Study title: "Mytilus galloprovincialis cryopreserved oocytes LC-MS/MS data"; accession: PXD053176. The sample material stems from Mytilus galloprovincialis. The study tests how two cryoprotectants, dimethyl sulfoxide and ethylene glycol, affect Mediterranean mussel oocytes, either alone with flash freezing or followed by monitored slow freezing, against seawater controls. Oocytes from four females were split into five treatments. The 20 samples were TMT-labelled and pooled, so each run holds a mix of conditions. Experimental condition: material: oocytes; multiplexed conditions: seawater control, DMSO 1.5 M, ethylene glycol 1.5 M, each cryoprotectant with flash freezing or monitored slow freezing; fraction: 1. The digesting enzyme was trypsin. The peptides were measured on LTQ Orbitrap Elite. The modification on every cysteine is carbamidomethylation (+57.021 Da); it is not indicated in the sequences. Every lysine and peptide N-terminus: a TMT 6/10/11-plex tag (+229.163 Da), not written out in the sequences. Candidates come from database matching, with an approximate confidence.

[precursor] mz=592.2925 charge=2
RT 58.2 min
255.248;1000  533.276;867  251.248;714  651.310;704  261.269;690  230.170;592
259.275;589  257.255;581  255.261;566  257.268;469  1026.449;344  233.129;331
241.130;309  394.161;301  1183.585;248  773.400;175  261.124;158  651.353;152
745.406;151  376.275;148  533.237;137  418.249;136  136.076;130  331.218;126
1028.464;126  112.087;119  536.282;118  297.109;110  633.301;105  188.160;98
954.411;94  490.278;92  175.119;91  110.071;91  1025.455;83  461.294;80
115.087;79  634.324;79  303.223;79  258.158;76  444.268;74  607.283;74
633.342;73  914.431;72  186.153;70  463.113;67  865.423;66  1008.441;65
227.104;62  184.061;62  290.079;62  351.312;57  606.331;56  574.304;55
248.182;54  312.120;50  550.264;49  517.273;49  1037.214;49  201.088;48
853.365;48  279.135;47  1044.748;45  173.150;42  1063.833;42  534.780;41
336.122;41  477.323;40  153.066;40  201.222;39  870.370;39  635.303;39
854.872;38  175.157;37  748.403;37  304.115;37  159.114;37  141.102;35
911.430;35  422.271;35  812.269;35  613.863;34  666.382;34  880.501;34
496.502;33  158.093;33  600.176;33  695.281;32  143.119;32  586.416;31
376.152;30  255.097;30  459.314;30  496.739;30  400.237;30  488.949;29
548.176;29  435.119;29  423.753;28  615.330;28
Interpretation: TSDTRPYD
Reliability: 99%
Alternatives: n/a
Modifications: only the fixed ones | Formula: C47[13C]4H79N12[15N]O19 | Monoisotopic mass: 1182.5720 Da | Error: -1.3 ppm | Bond coverage: 6 of 7 | Specificity: one end was not made by the enzyme | Residues the ladder does not order: Y7-D8
Ions assigned: 533.276 -> b3+; 651.310 -> y5+; 230.170 -> whole tag; 394.161 -> y3+; 1183.585 -> precursor+; 773.400 -> b5-NH3+; 533.237 -> y4-NH3+; 418.249 -> b2+; 136.076 -> Y immonium; 331.218 -> b1+; 112.087 -> R-NH3 immonium; 297.109 -> y2+; 633.301 -> y5-H2O+; 634.324 -> b4+; 303.223 -> a1+; 606.331 -> a4+; 550.264 -> y4+; 853.365 -> y7+; 304.115 -> int SDT; 376.152 -> y3-H2O+; 400.237 -> b2-H2O+